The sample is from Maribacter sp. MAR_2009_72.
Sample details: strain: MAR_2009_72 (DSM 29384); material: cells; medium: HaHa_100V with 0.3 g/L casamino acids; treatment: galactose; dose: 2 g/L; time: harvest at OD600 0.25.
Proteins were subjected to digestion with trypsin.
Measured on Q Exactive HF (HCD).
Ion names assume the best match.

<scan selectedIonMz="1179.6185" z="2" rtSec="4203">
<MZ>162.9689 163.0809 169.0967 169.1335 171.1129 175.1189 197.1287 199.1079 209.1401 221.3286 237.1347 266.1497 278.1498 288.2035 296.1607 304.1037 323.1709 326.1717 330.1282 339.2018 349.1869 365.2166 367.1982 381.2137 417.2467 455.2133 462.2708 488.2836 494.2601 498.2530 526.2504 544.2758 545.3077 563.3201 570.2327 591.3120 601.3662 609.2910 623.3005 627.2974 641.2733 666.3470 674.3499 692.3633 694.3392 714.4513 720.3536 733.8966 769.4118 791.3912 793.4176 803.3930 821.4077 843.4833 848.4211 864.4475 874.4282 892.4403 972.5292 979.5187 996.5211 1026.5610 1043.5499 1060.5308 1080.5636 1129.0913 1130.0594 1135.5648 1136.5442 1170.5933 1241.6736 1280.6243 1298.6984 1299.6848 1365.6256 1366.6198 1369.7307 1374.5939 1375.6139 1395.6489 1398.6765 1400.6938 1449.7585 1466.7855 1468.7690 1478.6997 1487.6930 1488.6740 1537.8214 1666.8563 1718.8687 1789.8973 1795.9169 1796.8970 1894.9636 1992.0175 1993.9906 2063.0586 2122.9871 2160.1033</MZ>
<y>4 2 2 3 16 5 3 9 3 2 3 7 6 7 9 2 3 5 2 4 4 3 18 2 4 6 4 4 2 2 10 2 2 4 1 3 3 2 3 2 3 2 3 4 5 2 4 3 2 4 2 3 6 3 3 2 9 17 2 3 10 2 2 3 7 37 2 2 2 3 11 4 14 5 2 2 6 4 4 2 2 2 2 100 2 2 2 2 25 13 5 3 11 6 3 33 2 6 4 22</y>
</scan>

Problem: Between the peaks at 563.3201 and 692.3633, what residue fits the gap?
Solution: The spacing of 129.0432 matches glutamate (E), whose residue mass is 129.0426.

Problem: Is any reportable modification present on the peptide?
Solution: No, there is none to report.

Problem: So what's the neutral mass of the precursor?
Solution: 2357.222 Da, which is the difference m/z − 1.00728 multiplied by 2.

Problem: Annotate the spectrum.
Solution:
175.1189 y1+ +R
288.2035 y2+ +I
417.2467 y3+ +E
488.2836 y4+ +A
601.3662 y5+ +L
714.4513 y6+ +L
972.5292 y8+ +EE
1241.6736 y11+ +PTA
1298.6984 y12+ +G
1369.7307 y13+ +A
1466.7855 y14+ +P
733.8966 y14++
1537.8214 y15+ +A
769.4118 y15++
1666.8563 y16+ +E
1795.9169 y17+ +E
1894.9636 y18+ +V
1992.0175 y19+ +P
996.5211 y19++
2063.0586 y20+ +A
2160.1033 y21+ +P
1080.5636 y21++
1129.0913 y22++ +P
199.1079 b2+ +TP
296.1607 b3+ +P
367.1982 b4+ +A
563.3201 b6+ +PV
692.3633 b7+ +E
821.4077 b8+ +E
892.4403 b9+ +A
1060.5308 b11+ +PA
1449.7585 y14-NH3+
278.1498 b3-H2O+
349.1869 b4-H2O+
545.3077 b6-H2O+
674.3499 b7-H2O+
803.3930 b8-H2O+
874.4282 b9-H2O+
171.1129 a2+
339.2018 a4+
864.4475 a9+
169.0967 internal-PA
169.1335 internal-PV-CO
197.1287 internal-PV
266.1497 internal-PPA
323.1709 internal-PAGP
326.1717 internal-PVE
330.1282 internal-EEA
365.2166 internal-PAPV
455.2133 internal-PVEE
462.2708 internal-PPAPV
494.2601 internal-PAPVE
526.2504 internal-PVEEA
591.3120 internal-PPAPVE
623.3005 internal-PAPVEE

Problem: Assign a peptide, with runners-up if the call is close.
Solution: TPPAPVEEAPAGPTAEELLAEIR
Assignment confidence: 99%
Could also be: none

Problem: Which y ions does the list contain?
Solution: y1, y2, y3, y4, y5, y6, y8, y11, y12, y13, y14, y15, y16, y17, y18, y19, y20, y21 and y22.

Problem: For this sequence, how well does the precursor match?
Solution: That is an error of +4.7 ppm, since the calculated m/z is 1179.6130.

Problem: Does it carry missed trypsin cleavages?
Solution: No.